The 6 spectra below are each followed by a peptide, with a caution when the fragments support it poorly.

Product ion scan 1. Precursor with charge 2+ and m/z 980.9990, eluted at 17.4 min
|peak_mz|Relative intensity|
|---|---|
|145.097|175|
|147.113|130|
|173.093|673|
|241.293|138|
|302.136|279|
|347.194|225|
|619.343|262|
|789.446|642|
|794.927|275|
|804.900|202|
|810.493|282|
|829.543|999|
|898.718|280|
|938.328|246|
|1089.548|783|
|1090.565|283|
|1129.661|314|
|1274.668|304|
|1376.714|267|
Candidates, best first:
1. TAEAGGVTGKGQDGIGSKAEK: 0.90
Mods: none
Mass error: -1.4 ppm
Bond coverage: 9 of 20
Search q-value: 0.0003
What each peak is: 145.10 is a2, 147.11 is y1, 173.09 is b2, 302.14 is b3, 347.19 is y3, 619.34 is y6, 789.45 is y8, 794.93 is y17(2+), 1089.55 is y11, 1274.67 is y13

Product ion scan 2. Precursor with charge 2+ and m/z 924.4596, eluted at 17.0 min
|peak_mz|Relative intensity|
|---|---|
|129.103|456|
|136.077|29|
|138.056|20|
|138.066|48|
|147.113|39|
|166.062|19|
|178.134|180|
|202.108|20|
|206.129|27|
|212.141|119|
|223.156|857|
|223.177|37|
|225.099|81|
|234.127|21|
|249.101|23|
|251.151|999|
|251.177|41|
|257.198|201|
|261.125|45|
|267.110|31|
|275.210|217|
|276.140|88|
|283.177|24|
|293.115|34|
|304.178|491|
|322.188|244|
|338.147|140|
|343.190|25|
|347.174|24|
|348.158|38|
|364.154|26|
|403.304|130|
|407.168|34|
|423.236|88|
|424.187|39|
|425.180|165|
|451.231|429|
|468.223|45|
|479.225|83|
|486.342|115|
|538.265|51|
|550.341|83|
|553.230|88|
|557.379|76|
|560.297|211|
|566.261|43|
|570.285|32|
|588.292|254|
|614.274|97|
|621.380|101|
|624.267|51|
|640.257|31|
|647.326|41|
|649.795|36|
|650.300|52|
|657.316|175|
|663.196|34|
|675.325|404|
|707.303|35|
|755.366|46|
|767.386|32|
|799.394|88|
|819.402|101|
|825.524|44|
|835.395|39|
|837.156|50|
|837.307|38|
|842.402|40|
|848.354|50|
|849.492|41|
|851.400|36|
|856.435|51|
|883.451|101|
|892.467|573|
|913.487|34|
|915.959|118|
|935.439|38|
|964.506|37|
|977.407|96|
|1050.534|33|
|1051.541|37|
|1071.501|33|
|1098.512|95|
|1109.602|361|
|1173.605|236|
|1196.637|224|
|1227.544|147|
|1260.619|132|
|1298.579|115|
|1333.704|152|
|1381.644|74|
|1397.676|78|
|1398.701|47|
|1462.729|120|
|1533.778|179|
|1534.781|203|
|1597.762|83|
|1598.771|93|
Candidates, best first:
1. HLAEHSPYYEAM[+15.9949]KKK: 0.99
Mods: oxidation on M12
Mass error: +0.6 ppm
Bond coverage: 12 of 14
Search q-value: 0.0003
What each peak is: 129.10 is y1-H2O, 136.08 is imm(Y), 147.11 is y1, 223.16 is a2, 225.10 is internal-HS, 249.10 is internal-EH-H2O, 251.15 is b2, 257.20 is y2-H2O, 261.13 is internal-PY, 267.11 is internal-EH, 275.21 is y2, 276.14 is internal-M[+15.9949]K, 293.12 is internal-YE, 304.18 is b3-H2O, 322.19 is b3, 338.15 is internal-AEH, 347.17 is internal-AM[+15.9949]K, 348.16 is internal-SPY, 364.15 is internal-YEA, 403.30 is y3, 423.24 is a4, 424.19 is internal-PYY, 425.18 is internal-AEHS, 451.23 is b4, 468.22 is b8(2+), 486.34 is y4-CH4SO, 550.34 is y4, 553.23 is internal-PYYE, 557.38 is y5-CH4SO, 560.30 is a5, 570.29 is b5-H2O, 588.29 is b5, 614.27 is b10(2+), 621.38 is y5, 624.27 is internal-PYYEA, 647.33 is a6, 649.80 is b11(2+), 650.30 is b11(2+) 13C, 657.32 is b6-H2O, 675.33 is b6, 755.37 is y12-NH3(2+), 767.39 is y13-CH4SO(2+), 799.39 is y13(2+), 842.40 is b14-H2O(2+), 849.49 is y7-CH4SO, 851.40 is b14(2+), 892.47 is p-CH4SO(2+), 913.49 is y7, 915.96 is p-NH3(2+), 935.44 is b8, 1098.51 is b9, 1109.60 is y9-CH4SO, 1173.61 is y9, 1196.64 is y10-CH4SO, 1227.54 is b10, 1260.62 is y10, 1298.58 is b11, 1397.68 is y11, 1462.73 is y12-CH4SO, 1533.78 is y13-CH4SO, 1534.78 is y13-CH4SO 13C, 1597.76 is y13, 1598.77 is y13 13C

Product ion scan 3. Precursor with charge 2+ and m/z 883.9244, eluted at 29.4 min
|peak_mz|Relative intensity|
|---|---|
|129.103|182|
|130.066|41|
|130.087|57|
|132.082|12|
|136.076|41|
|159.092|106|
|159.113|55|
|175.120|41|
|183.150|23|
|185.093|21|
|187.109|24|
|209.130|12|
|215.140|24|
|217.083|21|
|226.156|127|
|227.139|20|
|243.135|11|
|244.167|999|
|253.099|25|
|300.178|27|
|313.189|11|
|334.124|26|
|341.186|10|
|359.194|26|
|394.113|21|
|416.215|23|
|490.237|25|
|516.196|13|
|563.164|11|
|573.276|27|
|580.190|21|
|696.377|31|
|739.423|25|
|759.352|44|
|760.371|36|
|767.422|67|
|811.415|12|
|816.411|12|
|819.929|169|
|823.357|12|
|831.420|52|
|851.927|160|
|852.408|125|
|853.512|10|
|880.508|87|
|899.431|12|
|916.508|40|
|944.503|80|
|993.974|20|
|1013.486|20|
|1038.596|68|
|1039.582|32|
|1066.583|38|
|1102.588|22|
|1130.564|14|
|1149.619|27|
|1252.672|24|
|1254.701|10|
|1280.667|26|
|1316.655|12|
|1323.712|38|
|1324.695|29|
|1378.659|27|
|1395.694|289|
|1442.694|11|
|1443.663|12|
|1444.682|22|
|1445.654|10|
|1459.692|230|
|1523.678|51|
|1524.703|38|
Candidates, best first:
1. RM[+15.9949]NTLQAIWM[+15.9949]MDPK: 0.95
2. RM[+15.9949]NTLQAIWMM[+15.9949]DPK: 0.05
The fragments leave the site open.
Mods: oxidation on M2 and oxidation on M10
Mass error: +1.6 ppm
Bond coverage: 7 of 13
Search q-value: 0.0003
What each peak is for the leading candidate: 129.10 is y1-H2O, 130.09 is y1-NH3, 159.09 is imm(W), 226.16 is y2-H2O, 227.14 is y2-NH3, 244.17 is y2, 313.19 is internal-LQA, 341.19 is y3-H2O, 359.19 is y3, 394.11 is internal-M[+15.9949]MD, 416.22 is b7(2+), 490.24 is y4, 573.28 is y5-CH4SO, 580.19 is internal-WM[+15.9949]MD, 696.38 is b6-CH4SO, 759.35 is y6-CH4SO, 760.37 is b6, 767.42 is b7-CH4SO, 823.36 is y6, 831.42 is b7, 851.93 is p-CH4SO(2+), 880.51 is b8-CH4SO, 916.51 is a8, 944.50 is b8, 1066.58 is b9-CH4SO, 1102.59 is a9, 1130.56 is b9, 1459.69 is b12-CH4SO, 1523.68 is b12

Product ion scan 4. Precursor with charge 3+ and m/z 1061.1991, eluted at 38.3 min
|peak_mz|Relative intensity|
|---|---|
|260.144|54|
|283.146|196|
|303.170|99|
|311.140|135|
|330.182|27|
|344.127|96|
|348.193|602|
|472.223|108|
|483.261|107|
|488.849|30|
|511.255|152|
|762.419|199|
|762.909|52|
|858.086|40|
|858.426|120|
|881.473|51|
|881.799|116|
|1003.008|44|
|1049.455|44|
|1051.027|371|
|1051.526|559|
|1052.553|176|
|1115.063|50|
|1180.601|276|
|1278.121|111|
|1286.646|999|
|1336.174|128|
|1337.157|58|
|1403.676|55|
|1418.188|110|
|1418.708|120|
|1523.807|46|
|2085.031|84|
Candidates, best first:
1. SIFYVPDMKPSMFDVSRELGSSVALYSR: 0.90
Mods: none
Mass error: +4.1 ppm
Bond coverage: 8 of 27
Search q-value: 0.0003
What each peak is: 260.14 is internal-MK, 283.15 is internal-FY-CO, 311.14 is internal-FY, 330.18 is b3-H2O, 344.13 is internal-PDM, 348.19 is b3, 472.22 is internal-PDMK, 483.26 is a4, 511.26 is b4, 762.42 is y14(2+), 1051.03 is y19(2+), 1051.53 is y19(2+) 13C, 1052.55 is y10, 1115.06 is y20(2+), 1180.60 is y21(2+), 1278.12 is b23-H2O(2+), 1286.65 is y23(2+), 1336.17 is y24(2+), 1523.81 is y14

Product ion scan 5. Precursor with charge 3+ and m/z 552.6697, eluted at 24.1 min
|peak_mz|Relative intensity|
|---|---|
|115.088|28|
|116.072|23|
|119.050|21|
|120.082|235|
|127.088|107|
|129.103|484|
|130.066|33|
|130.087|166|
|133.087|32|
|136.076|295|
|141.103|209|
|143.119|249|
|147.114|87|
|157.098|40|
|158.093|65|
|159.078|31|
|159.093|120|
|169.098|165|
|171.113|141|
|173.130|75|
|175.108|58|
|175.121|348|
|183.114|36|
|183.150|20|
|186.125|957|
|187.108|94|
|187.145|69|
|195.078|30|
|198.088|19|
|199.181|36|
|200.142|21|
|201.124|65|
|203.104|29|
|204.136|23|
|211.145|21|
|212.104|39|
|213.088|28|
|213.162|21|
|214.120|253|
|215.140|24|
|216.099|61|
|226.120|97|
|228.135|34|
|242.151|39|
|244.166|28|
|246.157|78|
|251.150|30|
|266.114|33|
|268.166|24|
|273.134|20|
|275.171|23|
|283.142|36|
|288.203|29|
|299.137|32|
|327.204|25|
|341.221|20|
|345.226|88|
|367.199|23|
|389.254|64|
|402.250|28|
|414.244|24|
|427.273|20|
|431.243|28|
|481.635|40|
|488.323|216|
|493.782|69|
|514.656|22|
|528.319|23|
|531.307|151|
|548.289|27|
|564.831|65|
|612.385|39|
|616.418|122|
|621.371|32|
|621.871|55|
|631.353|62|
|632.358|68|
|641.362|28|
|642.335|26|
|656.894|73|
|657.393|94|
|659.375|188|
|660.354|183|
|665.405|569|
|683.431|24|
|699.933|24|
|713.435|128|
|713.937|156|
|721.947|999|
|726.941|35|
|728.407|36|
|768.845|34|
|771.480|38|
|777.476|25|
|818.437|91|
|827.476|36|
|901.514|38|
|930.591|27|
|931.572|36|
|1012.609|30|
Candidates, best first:
1. NVLGSRVTNVKVTLR: 0.99
Mods: none
Mass error: +1.8 ppm
Bond coverage: 10 of 14
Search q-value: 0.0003
What each peak is: 143.12 is internal-LG-CO, 158.09 is y1-NH3, 171.11 is internal-LG, 173.13 is internal-VT-CO, 175.12 is y1, 183.11 is internal-VT-H2O, 186.13 is a2, 187.15 is internal-TL-CO, 198.09 is internal-TN-H2O, 201.12 is internal-VT, 213.16 is internal-VL, 214.12 is b2, 215.14 is internal-TL, 216.10 is internal-TN, 288.20 is y2, 327.20 is b3, 367.20 is b4-NH3, 389.25 is y3, 414.24 is b8(2+), 481.64 is y13(3+), 488.32 is y4, 514.66 is y14(3+), 616.42 is y5, 656.89 is y12-NH3(2+), 657.39 is y12-NH3(2+) 13C, 665.41 is y12(2+), 713.44 is y13-NH3(2+), 713.94 is y13-NH3(2+) 13C, 721.95 is y13(2+), 771.48 is y14(2+), 827.48 is b8, 930.59 is y8, 1012.61 is y9-NH3

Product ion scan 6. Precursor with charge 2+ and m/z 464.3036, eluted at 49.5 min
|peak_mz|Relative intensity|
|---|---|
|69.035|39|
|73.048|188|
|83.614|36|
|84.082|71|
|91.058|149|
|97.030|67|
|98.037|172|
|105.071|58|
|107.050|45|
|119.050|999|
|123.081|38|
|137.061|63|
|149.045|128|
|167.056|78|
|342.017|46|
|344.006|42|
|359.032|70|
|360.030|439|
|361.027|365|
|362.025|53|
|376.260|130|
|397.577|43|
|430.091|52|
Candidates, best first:
1. LPKVNKTK: 0.60
2. none of these: 0.40
What each peak is: 84.08 is imm(K-NH3), 376.26 is y3

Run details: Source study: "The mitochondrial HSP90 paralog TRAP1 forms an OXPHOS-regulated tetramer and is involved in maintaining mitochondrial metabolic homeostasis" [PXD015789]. Source organism: Homo sapiens. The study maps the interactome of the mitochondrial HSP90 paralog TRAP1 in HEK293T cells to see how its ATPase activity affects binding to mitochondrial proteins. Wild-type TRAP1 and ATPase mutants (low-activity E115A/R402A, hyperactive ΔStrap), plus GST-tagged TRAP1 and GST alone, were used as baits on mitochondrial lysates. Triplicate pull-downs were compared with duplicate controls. Sample conditions: strain: HEK293T; material: mitochondrial lysate pull-down; treatment: bait: TRAP1 wild type. Proteins were subjected to digestion with trypsin. Spectra from Q Exactive, fragmentation method HCD.